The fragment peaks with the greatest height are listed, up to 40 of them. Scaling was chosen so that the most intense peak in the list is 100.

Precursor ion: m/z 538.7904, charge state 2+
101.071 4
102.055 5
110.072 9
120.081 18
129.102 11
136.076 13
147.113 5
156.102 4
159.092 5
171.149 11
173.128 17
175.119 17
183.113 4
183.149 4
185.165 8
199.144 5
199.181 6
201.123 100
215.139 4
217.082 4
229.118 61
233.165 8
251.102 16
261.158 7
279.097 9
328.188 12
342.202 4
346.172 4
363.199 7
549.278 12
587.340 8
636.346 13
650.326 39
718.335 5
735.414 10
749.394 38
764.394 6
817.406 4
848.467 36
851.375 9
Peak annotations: y(1) = 175.12, y(3) = 363.20, y(4) = 549.28, y(5) = 650.33, y(6) = 749.39, y(7) = 848.47, b(2) = 229.12, b(3) = 328.19, y(3)-NH3 = 346.17, a(2) = 201.12, int. VV-CO = 171.15, int. VV = 199.14, immonium W = 159.09
Sequences that fit: {"DIVVTWSTR": "near certain, 99%"}
PTMs: none
Chemical formula: C48H77N13O15
Explained intensity: 62%
Backbone bonds with an ion: 6 of 8
Organism: Drosophila melanogaster
Neutral mass: 1075.566 Da
Residues whose order the peaks leave open: D1-I2, S7-T8

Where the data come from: The specimen is from Drosophila melanogaster. Protein cleavage by trypsin. Which instrument and fragmentation? Q Exactive and HCD.